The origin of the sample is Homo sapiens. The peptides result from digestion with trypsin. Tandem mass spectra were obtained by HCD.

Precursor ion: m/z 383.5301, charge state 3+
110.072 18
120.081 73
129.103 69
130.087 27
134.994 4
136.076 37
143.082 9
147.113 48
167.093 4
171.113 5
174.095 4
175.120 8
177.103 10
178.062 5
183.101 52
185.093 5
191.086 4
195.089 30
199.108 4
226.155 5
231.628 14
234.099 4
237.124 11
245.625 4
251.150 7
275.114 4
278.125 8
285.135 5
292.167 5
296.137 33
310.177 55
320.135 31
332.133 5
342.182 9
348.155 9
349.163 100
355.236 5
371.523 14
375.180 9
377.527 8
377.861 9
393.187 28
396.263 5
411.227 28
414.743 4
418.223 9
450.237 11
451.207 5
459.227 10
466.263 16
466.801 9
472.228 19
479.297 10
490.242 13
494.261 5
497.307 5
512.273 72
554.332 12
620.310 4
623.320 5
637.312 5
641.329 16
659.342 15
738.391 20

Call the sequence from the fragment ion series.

At charge 3+, a precursor m/z of 383.5301 gives a neutral mass of 1147.568 Da.

y series, read from the C-terminus, starting from water plus a proton (19.018):
y1 147.113: +128.095 = K
y2 310.177: +163.064 = Y
y3 411.227: +101.050 = T
y4 512.273: +101.046 = T
y5 659.342: +147.069 = F
Beyond the last y ion, up to the whole peptide (MH+): 489.23 = a gap, left open

Stepping through the b ions from the N-terminus, beginning from a proton (1.007):
b2 195.089: +194.082 = possibly G + H (order not shown)
b3 296.137: +101.048 = T
b4 393.187: +97.050 = P
b5 490.242: +97.055 = P
b6 637.312: +147.070 = F

What the steps support is {194.082}TPPFTTYK; they leave the rest open.

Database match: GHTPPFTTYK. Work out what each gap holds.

GH accounts for the 194.082 gap (calc. 194.080).
Its calculated mass is 1147.566 Da, and the precursor gives 1147.568.

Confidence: very high
Peak assignments: 110.072: immonium H; 120.081: immonium F; 129.103: y1-H2O; 130.087: y1-NH3; 136.076: immonium Y; 147.113: y1; 167.093: a2; 171.113: internal TP-CO; 195.089: b2; 199.108: internal TP; 245.625: b5(2+); 278.125: b3-H2O; 292.167: y2-H2O; 296.137: b3; 310.177: y2; 342.182: internal PPF; 375.180: b4-H2O; 377.527: prec-H2O(3+); 377.861: prec-H2O(3+) M+1; 393.187: b4; 411.227: y3; 418.223: y7-H2O(2+); 472.228: b5-H2O; 490.242: b5; 494.261: y4-H2O; 512.273: y4; 637.312: b6; 641.329: y5-H2O; 659.342: y5; 738.391: y6-H2O